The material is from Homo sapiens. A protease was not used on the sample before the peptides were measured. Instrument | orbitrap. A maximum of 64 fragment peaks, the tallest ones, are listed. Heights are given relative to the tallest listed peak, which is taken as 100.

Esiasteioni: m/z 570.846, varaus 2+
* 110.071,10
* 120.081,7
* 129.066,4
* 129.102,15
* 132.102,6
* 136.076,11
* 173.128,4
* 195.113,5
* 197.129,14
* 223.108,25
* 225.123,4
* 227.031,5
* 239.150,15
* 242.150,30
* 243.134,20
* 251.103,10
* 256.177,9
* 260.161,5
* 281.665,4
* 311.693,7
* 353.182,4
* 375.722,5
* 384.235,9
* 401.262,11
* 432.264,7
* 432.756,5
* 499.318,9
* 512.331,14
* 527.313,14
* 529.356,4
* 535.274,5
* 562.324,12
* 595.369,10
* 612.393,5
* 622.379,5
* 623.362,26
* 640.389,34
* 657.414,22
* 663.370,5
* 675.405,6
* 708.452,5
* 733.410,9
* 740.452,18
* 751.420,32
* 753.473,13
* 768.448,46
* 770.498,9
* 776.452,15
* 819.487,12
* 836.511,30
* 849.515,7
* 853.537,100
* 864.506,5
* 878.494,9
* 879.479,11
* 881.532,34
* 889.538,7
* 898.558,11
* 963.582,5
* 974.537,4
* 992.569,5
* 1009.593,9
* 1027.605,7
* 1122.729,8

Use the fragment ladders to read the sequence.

Neutral precursor mass: 1139.677 Da, from m/z 570.846 at charge 2+.

b series, N-terminal end first, starting from the mass of a proton (1.007):
b2 256.177: +255.170 = a mass that would fit R + V
b3 384.235: +128.058 = Q
b4 512.331: +128.096 = K
b5 640.389: +128.058 = Q
b6 768.448: +128.059 = Q
b7 881.532: +113.084 = L/I
b8 1009.593: +128.061 = Q
How far from the last b ion to MH+ minus water? 113.08 = L/I

The steps fix [gap 255.170]QKQQLQL, where a mass stands for residues that they leave open. Each L may be isoleucine.

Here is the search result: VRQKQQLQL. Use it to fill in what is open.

VR weighs 255.170, for the gap of 255.170.
Calculated mass 1139.677 Da; observed 1139.677 Da.

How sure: high, 99%
Peak assignments:
| m/z | ion |
|---|---|
| 132.102 | y1 |
| 239.150 | b2-NH3 |
| 242.150 | y2-H2O |
| 243.134 | y2-NH3 |
| 256.177 | b2 |
| 260.161 | y2 |
| 311.693 | b5-H2O²⁺ |
| 375.722 | b6-H2O²⁺ |
| 384.235 | b3 |
| 432.264 | b7-H2O²⁺ |
| 432.756 | b7-NH3²⁺ |
| 512.331 | b4 |
| 612.393 | a5 |
| 622.379 | b5-H2O |
| 623.362 | b5-NH3 |
| 640.389 | b5 |
| 740.452 | a6 |
| 751.420 | b6-NH3 |
| 768.448 | b6 |
| 853.537 | a7 |
| 864.506 | b7-NH3 |
| 881.532 | b7 |
| 992.569 | b8-NH3 |
| 1009.593 | b8 |
Likely co-fragmented peptide: SYLTIHHRI, charge 2, m/z 570.32; its peaks: b2 251.103, y4 562.324, y5 675.405, y6 776.452, y7 889.538